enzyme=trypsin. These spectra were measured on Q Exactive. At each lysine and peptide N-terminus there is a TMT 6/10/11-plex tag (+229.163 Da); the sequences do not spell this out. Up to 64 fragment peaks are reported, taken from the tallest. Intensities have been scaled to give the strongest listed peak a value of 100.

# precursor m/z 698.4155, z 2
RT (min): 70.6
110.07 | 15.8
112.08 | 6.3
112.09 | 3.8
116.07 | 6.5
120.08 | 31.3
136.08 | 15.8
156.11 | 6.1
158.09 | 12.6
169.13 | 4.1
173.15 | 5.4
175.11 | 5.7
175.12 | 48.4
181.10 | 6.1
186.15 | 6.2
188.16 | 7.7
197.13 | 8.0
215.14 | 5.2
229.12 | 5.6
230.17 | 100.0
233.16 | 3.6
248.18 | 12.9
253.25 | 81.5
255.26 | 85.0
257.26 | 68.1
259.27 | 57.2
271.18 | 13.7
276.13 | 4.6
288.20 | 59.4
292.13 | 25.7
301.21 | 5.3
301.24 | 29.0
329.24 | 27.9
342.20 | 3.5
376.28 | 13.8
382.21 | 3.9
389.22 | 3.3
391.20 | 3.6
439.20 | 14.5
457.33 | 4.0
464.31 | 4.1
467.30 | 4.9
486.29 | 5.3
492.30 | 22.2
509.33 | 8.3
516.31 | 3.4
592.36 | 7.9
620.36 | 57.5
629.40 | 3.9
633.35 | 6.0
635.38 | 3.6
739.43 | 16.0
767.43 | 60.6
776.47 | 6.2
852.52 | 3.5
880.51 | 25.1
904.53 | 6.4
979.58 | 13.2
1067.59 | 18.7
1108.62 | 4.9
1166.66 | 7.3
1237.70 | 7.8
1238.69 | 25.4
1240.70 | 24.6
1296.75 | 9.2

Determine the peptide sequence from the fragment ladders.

Given a precursor m/z of 698.4155 and a charge of 2+, the neutral mass equals 1394.816 Da.

y ions in order from the C-terminus, measured from water plus a proton (19.018):
y1 175.12: +156.10 = R
y2 288.20: +113.08 = L/I
y4 516.31: +228.11 = tentatively D + L/I, or E + V, or M + P, order unknown
y5 629.40: +113.09 = L/I
y6 776.47: +147.07 = F
y7 904.53: +128.06 = Q
y8 1067.59: +163.06 = Y
Mass difference, last y ion to MH+: 328.23 = V with the terminal +229.16

With a proton (1.007) as the starting point, the b ladder from the N-terminus reads:
b1 329.24: +328.23 = V with the terminal +229.16
b2 492.30: +163.06 = Y
b3 620.36: +128.06 = Q
b4 767.43: +147.07 = F
b5 880.51: +113.08 = L/I
b6 979.58: +99.07 = V
b7 1108.62: +129.04 = E
Between the last b ion and the whole peptide (MH+ - H2O): 269.19 = tentatively L/I + R, order unknown

The peptide assignment is VYQFIVEIR, for which the calculated mass is 1394.812 Da. These steps cannot tell L from I.

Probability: 0.99
Interpreted peaks:
230.17 tag ion
767.43 b4
288.20 y2
620.36 b3
175.12 y1
120.08 immonium F
301.24 a1
329.24 b1
292.13 int. YQ
880.51 b5
492.30 b2
1067.59 y8
739.43 a4
136.08 immonium Y
439.20 int. YQF
271.18 y2-NH3
979.58 b6
158.09 y1-NH3
592.36 a3
904.53 y7
776.47 y6
229.12 int. VE
1108.62 b7
276.13 int. QF
464.31 a2
629.40 y5
112.09 immonium R-NH3
342.20 int. IVE
852.52 a5
516.31 y4
389.22 int. QFI